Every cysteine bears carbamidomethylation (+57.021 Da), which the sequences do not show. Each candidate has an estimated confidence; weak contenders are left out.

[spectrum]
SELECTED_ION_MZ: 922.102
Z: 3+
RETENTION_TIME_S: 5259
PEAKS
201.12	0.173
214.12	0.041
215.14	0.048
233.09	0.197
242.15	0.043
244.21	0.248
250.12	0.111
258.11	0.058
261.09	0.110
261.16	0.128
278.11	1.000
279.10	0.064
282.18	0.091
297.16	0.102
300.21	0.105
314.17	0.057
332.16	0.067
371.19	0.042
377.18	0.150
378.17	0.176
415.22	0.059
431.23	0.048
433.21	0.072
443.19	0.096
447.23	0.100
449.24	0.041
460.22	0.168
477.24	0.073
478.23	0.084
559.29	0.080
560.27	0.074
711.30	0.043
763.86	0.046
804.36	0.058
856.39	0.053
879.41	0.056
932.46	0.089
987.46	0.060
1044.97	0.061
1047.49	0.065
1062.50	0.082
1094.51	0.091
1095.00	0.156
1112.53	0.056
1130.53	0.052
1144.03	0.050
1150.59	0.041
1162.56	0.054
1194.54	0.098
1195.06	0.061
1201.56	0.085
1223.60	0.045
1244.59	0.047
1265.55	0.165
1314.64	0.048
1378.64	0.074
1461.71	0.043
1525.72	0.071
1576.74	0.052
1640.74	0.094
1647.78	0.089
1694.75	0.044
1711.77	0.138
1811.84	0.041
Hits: {"YNVTVVDYVADFIAM[Oxidation]DKNNEWNK": "99%"}
Molecular formula: C124H182N30O40S; Backbone bonds with an ion: 17 of 22; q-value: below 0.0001; Protein match: Short chain dehydrogenase family protein (EHI_165070, C4M1Y9); Position in protein: 98-120; Protein's organism: Entamoeba histolytica; Observed mass: 2763.284 Da
Matched peaks: int VT 201.12; int NV 214.12; a2 250.12; b2-NH3 261.09; y2 261.16; b2 278.11; int DY 279.10; int VVD 314.17; b3 377.18; int VDY 378.17; int TVVD 415.22; int VADF 433.21; y3 447.23; b4-H2O 460.22; int VVDY 477.24; b4 478.23; b5-H2O 559.29; b5-NH3 560.27; y6 804.36; y14(2+) 856.39; y7 932.46; y16(2+) 987.46; y17(2+) 1044.97; y8 1047.49; y18-CH4SO(2+) 1062.50; y18(2+) 1094.51; b19(2+) 1095.00; y9-CH4SO 1130.53; y19(2+) 1144.03; y10-CH4SO 1201.56; y10 1265.55; y11-CH4SO 1314.64; y11 1378.64; y12-CH4SO 1461.71; y12 1525.72; y13-CH4SO 1576.74; y13 1640.74; y14-CH4SO 1647.78; y14-NH3 1694.75; y14 1711.77

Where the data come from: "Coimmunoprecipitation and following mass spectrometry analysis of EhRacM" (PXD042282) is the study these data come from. The sample analysed here came from Entamoeba histolytica HM-1:IMSS. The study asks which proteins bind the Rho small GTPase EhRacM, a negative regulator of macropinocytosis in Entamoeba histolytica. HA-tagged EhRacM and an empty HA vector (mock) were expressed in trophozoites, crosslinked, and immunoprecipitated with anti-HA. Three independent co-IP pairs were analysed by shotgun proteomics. Sample details: strain: HM-1:IMSS; material: trophozoites; genotype: empty vector (pEhEx-HA mock); treatment: DSP crosslinking; medium: BIS medium; extract: anti-HA co-immunoprecipitation eluate. Protease: trypsin. Tandem mass spectra were obtained on Orbitrap Fusion Lumos.